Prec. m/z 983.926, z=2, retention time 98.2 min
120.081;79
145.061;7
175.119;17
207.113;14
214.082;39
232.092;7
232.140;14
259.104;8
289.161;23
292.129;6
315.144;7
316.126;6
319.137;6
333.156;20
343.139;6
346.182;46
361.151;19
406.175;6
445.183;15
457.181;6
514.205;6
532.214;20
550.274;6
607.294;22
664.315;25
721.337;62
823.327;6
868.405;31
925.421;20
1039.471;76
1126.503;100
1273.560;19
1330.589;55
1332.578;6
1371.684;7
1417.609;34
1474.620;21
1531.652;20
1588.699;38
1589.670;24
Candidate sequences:
1. GSSFGGGSGFSGGGFGGGGFGGGR, probability 0.99
Calculated mass: 1965.8354 Da | Bonds covered: 19 of 23 | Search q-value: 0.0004 | Species: Homo sapiens | Residues whose order the peaks leave open: G1-S2, G19-F20
Annotated peaks:
120.081;79 (immonium F)
145.061;7 (b2)
175.119;17 (y1)
207.113;14 (none)
214.082;39 (b3-H2O)
232.092;7 (b3)
232.140;14 (y2)
259.104;8 (internal-GGGS)
289.161;23 (y3)
292.129;6 (internal-SFG)
315.144;7 (none)
316.126;6 (none)
319.137;6 (internal-FGGG)
333.156;20 (none)
343.139;6 (none)
346.182;46 (y4)
361.151;19 (b4-H2O)
406.175;6 (none)
445.183;15 (none)
457.181;6 (none)
514.205;6 (none)
532.214;20 (b7-H2O)
550.274;6 (y6)
607.294;22 (y7)
664.315;25 (y8)
721.337;62 (y9)
823.327;6 (b10-H2O)
868.405;31 (y10)
925.421;20 (y11)
1039.471;76 (y13)
1126.503;100 (y14)
1273.560;19 (y15)
1330.589;55 (y16)
1332.578;6 (none)
1371.684;7 (none)
1417.609;34 (y17)
1474.620;21 (none)
1531.652;20 (y19)
1588.699;38 (y20)
1589.670;24 (none)

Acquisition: Species: Homo sapiens. Sample details: material: skin stratum corneum (tape strip); clinical group: normal skin. The protease here was trypsin. Fragment spectra were generated by HCD and measured on Q Exactive.